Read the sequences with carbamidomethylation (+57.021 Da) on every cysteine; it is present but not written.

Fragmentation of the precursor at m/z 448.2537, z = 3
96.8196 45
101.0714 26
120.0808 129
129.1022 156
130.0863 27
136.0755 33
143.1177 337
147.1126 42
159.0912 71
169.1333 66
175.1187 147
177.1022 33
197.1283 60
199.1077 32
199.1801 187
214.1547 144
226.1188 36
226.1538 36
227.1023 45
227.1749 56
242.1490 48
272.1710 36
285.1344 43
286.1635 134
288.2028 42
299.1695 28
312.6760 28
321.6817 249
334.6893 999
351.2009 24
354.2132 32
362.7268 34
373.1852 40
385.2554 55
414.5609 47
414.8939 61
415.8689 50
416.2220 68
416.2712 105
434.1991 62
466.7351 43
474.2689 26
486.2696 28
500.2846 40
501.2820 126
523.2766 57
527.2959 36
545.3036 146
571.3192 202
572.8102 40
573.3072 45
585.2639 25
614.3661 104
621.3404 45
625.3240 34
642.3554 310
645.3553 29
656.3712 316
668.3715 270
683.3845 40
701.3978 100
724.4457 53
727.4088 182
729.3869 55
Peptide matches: {"KPQFLSPEQIR": "99%"}
Modified residues: none
Calculated mass: 1341.7405 Da
Mass error: -0.9 ppm
Explained intensity: 28%
Cleavages seen: 8 of 10
Residues whose order the peaks leave open: K1-P2, E8-Q9
Peak assignments: y1 at 175.1187, y2 at 288.2028, y4 at 545.3036, y5 at 642.3554, y5++ at 321.6817, y6 at 729.3869, b2 at 226.1538, b3 at 354.2132, b4 at 501.2820, b5 at 614.3661, b6 at 701.3978, b6++ at 351.2009, y4-H2O at 527.2959, y5-NH3 at 625.3240, y5-H2O++ at 312.6760, y8-H2O++ at 486.2696, b5-NH3++ at 299.1695, b6-H2O at 683.3845, internal-PQF at 373.1852, immonium Q at 101.0714, immonium F at 120.0808

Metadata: The sample: organism: Synechococcus; treatment: cyanophage infection. Proteins were proteolysed with trypsin. MS instrument: Q Exactive | fragmentation: HCD.